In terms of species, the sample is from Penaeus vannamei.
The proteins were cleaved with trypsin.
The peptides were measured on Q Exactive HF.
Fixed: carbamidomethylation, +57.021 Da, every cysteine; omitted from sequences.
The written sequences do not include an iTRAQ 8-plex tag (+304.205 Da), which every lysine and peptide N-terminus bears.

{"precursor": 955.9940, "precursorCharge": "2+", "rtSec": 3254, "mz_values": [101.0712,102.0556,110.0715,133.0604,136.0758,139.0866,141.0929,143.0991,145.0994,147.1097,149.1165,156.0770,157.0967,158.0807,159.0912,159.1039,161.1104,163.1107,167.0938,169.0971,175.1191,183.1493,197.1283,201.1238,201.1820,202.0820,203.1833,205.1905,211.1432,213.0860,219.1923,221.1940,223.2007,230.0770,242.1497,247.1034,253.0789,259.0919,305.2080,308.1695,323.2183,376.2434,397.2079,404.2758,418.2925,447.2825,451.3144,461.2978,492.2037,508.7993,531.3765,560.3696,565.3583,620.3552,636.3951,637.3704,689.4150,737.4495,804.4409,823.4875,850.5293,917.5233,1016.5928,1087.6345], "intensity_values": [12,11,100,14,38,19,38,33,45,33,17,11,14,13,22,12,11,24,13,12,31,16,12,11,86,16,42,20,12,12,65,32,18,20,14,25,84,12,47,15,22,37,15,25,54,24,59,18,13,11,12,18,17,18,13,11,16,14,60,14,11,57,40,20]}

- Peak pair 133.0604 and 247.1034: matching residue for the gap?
  Gap 114.0430: asparagine (N), residue mass 114.0429.

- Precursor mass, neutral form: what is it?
  With 1.00728 as the proton mass, (m/z − 1.00728) × 2 = 1909.973 Da.

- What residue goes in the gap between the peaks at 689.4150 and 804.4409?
  The peaks are 115.0259 apart, matching aspartate (D) with residue mass 115.0269.

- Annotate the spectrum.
  101.07 Q immonium, 102.06 E immonium, 133.06 y1, 230.08 y2-NH3, 247.10 y2, 447.28 b2, 492.20 y5, 560.37 b3, 689.42 b4, 804.44 b5, 917.52 b6, 1016.59 b7, 1087.63 b8

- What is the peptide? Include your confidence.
  AALEDLVAQGFTGSNN
Reliability: 99%
Other candidates: none